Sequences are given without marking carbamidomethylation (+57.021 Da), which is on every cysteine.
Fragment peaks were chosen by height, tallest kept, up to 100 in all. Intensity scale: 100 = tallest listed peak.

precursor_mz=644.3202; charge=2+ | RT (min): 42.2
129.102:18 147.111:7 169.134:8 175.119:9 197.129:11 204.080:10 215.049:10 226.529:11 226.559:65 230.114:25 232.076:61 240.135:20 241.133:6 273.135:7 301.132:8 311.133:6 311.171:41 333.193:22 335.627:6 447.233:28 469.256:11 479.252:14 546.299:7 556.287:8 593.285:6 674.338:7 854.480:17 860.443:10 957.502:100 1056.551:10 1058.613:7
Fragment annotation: 175.119 -> y1; 674.338 -> y6; 860.443 -> y8; 957.502 -> y9; 479.252 -> y9++; 1056.551 -> y10; 232.076 -> b2; 204.080 -> a2
Match: ACVPSVEEGLAR
Probability: 0.90
Elemental formula: C53H90N16O19S; Bonds covered: 5 of 11; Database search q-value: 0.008; Source protein: Uncharacterized protein (FOMPIDRAFT_97285, S8ECV4); Position in protein: 207-218; Observed mass: 1286.626 Da; Residues the ladder does not order: A1-C2, S5-V6, E7-A11

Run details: The sample is from Fomitopsis pinicola. Protein digestion was performed with trypsin. These spectra were measured on Orbitrap Exploris 480.